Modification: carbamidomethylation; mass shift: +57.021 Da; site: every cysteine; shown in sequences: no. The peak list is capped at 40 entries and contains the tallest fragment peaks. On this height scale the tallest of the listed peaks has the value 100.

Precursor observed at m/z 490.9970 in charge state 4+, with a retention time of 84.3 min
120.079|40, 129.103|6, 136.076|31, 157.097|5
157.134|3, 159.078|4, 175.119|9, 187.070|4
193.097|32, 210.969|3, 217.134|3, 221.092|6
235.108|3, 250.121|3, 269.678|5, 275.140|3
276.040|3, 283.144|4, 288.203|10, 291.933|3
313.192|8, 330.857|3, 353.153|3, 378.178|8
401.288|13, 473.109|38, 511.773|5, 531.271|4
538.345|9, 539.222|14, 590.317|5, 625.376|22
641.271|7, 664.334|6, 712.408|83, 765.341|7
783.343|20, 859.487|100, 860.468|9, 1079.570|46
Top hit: GENHTPFVGYFSSHLLR
Confidence: 0.99
Molecular formula: C90H129N25O25 | Theoretical neutral mass: 1959.9591 Da | Mass error: -0.1 ppm | Matched intensity: 82% | Bonds covered: 12 of 16 | Protein's organism: Plasmodium falciparum
Marked peaks: 859.487 = y7, 712.408 = y6, 1079.570 = y9, 120.079 = immonium F, 193.097 = int GY-CO, 136.076 = immonium Y, 625.376 = y5, 783.343 = b7, 539.222 = b5, 401.288 = y3, 288.203 = y2, 175.119 = y1, 538.345 = y4, 313.192 = y5^2+, 765.341 = b7-H2O, 221.092 = int GY, 129.103 = int VG-CO, 157.097 = int VG, 511.773 = y8^2+, 269.678 = y4^2+, 531.271 = y9-H2O^2+, 159.078 = a2, 187.070 = b2, 235.108 = int FS

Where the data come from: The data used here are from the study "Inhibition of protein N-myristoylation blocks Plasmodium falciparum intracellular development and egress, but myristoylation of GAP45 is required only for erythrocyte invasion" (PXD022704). Organism: Plasmodium falciparum 3D7. Recorded for this sample: strain: 3D7; material: schizont-stage parasites (saponin-lysed infected erythrocytes); treatment: vehicle (DMSO); time: 11 hours labelling, 34 to 45 hours post-invasion; medium: RPMI 1640 with Albumax II; extract: YnMyr-labelled proteins, neutravidin enriched. The enzyme used for digestion was trypsin. The instrument used was Q Exactive.